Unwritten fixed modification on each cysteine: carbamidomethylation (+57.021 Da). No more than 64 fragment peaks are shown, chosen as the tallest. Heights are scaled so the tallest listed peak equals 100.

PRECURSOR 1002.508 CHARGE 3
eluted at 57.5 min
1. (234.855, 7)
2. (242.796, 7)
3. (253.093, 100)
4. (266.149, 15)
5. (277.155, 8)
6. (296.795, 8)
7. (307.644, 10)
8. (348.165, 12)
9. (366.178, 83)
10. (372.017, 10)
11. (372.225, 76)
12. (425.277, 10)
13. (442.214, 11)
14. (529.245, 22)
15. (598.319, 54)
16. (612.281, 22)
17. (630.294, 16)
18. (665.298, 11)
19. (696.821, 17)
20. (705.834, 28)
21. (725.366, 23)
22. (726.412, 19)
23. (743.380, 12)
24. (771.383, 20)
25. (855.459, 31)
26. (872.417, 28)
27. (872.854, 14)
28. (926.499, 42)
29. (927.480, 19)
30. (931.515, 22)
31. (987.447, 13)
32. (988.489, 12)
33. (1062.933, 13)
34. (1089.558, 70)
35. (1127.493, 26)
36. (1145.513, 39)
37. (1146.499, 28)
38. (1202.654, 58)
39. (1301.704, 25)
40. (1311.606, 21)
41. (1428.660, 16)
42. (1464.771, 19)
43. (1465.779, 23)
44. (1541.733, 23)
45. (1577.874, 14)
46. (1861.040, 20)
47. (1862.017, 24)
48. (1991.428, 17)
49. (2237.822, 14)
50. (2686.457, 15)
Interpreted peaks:
b2: 253.093
int LY: 277.155
b3-H2O: 348.165
b3: 366.178
y4: 372.225
b4: 529.245
y6: 598.319
b5-H2O: 612.281
b5: 630.294
b12++: 665.298
b13-H2O++: 705.834
b6-H2O: 725.366
y7: 726.412
b6: 743.380
b14++: 771.383
y8: 855.459
b7: 872.417
y9: 926.499
b8: 987.447
y10: 1089.558
b10-H2O: 1127.493
b10: 1145.513
y11: 1202.654
y12: 1301.704
b12-H2O: 1311.606
b13: 1428.660
y13: 1464.771
y13 isotope: 1465.779
b14: 1541.733
y14: 1577.874
y17: 1861.040
Suggested sequence: DHLYTLEDGTPSVIYVLYAEKPEPGAK, 99%
Modifications: none
Formula: C138H209N31O44
Monoisotopic mass: 3004.5070 Da
Matched intensity: 78%
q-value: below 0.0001
Species: Gibberella zeae
Observed mass: 3004.502 Da
Order not shown by the fragments: D1-H2, G9-T10, P11-S12, P22-E23, P24-K27

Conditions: The material is from Fusarium graminearum. For digestion, trypsin was used. Which instrument? Q Exactive.